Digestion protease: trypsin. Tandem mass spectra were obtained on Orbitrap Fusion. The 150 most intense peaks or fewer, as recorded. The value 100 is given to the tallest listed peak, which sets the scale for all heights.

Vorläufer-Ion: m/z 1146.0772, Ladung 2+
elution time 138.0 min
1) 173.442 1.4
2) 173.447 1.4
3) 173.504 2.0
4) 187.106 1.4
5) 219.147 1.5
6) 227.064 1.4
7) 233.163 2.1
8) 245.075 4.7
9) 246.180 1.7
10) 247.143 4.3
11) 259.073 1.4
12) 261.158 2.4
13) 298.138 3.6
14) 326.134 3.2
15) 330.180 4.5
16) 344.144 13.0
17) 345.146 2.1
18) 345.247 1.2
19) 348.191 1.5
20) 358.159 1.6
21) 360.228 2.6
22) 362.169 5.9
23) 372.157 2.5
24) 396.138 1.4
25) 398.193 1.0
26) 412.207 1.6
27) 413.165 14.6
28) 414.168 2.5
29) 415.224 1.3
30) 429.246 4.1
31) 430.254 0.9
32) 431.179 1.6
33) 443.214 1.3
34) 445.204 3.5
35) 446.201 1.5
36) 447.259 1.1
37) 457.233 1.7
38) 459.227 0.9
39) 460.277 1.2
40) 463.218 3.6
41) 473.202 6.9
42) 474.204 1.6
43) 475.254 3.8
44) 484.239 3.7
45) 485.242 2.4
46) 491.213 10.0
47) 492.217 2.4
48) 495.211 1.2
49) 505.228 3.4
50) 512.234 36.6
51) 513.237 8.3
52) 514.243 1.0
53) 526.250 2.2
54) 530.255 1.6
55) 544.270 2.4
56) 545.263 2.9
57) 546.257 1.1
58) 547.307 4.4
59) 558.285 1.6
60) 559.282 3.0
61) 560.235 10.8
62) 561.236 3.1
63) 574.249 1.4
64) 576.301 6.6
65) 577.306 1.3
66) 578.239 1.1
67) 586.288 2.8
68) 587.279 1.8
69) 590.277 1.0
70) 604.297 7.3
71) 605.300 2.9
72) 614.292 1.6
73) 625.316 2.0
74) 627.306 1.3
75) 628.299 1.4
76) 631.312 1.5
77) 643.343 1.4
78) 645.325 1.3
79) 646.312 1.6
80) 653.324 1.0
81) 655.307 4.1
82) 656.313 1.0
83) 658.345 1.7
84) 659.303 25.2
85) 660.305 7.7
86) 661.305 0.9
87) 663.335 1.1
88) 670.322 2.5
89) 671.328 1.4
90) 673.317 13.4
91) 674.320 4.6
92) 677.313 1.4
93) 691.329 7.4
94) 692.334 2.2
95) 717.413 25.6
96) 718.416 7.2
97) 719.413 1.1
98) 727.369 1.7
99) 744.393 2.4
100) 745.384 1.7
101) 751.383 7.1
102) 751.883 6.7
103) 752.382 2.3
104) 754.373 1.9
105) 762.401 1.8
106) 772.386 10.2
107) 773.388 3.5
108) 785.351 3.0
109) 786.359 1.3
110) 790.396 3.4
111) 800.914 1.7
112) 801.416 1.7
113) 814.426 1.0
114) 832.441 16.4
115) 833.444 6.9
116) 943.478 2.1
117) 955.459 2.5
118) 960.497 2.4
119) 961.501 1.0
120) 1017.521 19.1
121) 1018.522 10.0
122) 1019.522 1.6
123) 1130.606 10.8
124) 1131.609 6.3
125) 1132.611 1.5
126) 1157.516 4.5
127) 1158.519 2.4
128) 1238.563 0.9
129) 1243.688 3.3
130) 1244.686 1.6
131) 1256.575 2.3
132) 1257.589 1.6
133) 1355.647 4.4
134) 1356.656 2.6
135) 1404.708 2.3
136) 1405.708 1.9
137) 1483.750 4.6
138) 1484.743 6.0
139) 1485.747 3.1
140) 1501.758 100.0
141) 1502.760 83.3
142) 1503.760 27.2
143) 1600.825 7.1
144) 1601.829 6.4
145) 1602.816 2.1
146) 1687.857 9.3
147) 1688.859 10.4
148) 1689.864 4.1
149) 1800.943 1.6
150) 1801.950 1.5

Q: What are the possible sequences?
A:
1) EDVFLSVPC(cm)ILGQN(deam)GISDVVK, 0.99

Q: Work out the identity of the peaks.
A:
mz,ion
246.180,y2 +VK
345.247,y3 +V
460.277,y4 +D
547.307,y5 +S
717.413,y7 +GI
832.441,y8 +N(deam)
960.497,y9 +Q
1017.521,y10 +G
1130.606,y11 +L
1243.688,y12 +I
1404.708,y13 +C(cm)
1501.758,y14 +P
751.383,y14 2+
1600.825,y15 +V
800.914,y15 2+
1687.857,y16 +S
1800.943,y17 +L
245.075,b2 +ED
344.144,b3 +V
491.213,b4 +F
604.297,b5 +L
691.329,b6 +S
790.396,b7 +V
814.426,y8-H2O
943.478,y9-NH3
1483.750,y14-H2O
1484.743,y14-NH3
227.064,b2-H2O
326.134,b3-H2O
473.202,b4-H2O
586.288,b5-H2O
673.317,b6-H2O
772.386,b7-H2O
463.218,a4
576.301,a5
663.335,a6
762.401,a7
187.106,int. SV
219.147,int. VF-CO
233.163,int. FL-CO
247.143,int. VF
259.073,int. PC(cm)
261.158,int. FL
330.180,int. FLS-H2O
348.191,int. FLS
360.228,int. VFL
362.169,int. DVF
372.157,int. PC(cm)I
447.259,int. VFLS
475.254,int. DVFL
485.242,int. PC(cm)IL
670.322,int. PC(cm)ILGQ
345.146,b3 M+1
474.204,b4-H2O M+1
492.217,b4 M+1
577.306,a5 M+1
605.300,b5 M+1
671.328,int. PC(cm)ILGQ M+1
674.320,b6-H2O M+1
692.334,b6 M+1
718.416,y7 M+1
719.413,y7 M+2
751.883,y14 2+ M+1
752.382,y14 2+ M+2
773.388,b7-H2O M+1
801.416,y15 2+ M+1
833.444,y8 M+1
961.501,y9 M+1
1018.522,y10 M+1
1019.522,y10 M+2
1131.609,y11 M+1
1132.611,y11 M+2
1244.686,y12 M+1
1405.708,y13 M+1
1485.747,y14-NH3 M+1
1502.760,y14 M+1
1503.760,y14 M+2
1601.829,y15 M+1
1688.859,y16 M+1
1689.864,y16 M+2
1801.950,y17 M+1